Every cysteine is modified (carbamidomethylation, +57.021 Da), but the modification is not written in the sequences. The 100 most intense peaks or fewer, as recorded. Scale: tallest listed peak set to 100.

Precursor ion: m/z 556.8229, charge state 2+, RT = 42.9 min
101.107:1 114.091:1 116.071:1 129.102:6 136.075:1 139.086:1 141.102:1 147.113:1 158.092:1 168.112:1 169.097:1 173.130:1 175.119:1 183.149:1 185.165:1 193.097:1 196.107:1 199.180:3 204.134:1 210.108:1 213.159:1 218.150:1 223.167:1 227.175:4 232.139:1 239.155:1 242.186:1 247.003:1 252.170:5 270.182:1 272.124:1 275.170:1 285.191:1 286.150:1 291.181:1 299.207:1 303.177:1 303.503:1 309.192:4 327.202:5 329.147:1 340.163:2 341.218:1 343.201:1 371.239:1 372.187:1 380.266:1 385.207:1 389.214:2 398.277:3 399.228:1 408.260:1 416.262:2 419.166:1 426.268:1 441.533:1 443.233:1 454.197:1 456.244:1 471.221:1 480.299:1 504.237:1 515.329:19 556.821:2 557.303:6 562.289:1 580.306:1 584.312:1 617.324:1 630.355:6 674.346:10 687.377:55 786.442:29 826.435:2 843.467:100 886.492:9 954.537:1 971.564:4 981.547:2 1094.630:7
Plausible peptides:
* (fo)-IKGVGDVLAGR (90%)
Modifications: formylation on the N-terminus
Formula: C48H85N15O15
Monoisotopic mass: 1111.6350 Da
Backbone bonds with an ion: 10 of 10
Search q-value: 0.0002
Order taken from the database: none
Peak assignments:
m/z 843.467: y_9
m/z 687.377: y_7
m/z 786.442: y_8
m/z 515.329: y_5
m/z 630.355: y_6
m/z 327.202: b_3
m/z 252.170: b_2-H2O
m/z 309.192: b_3-H2O
m/z 971.564: y_10
m/z 398.277: a_4
m/z 556.821: precursor²⁺
m/z 416.262: y_4
m/z 826.435: y_9-NH3
m/z 954.537: y_10-NH3
m/z 580.306: b_6-H2O
m/z 303.177: y_3
m/z 175.119: y_1
m/z 426.268: b_4
m/z 408.260: b_4-H2O
m/z 270.182: b_2
m/z 272.124: int. VGD
m/z 286.150: y_3-NH3
m/z 213.159: int. VL
m/z 185.165: int. VL-CO
m/z 232.139: y_2
m/z 299.207: a_3
m/z 385.207: int. GDVL
m/z 285.191: int. KGV
m/z 242.186: a_2
m/z 158.092: y_1-NH3
m/z 329.147: int. GVGD
m/z 341.218: int. VLAG
m/z 114.091: a_1
m/z 101.107: imm K

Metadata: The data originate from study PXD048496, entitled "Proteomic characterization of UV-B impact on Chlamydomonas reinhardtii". Sample origin: Chlamydomonas reinhardtii. Peptides were generated by digestion with trypsin. The peptides were measured on Q Exactive HF.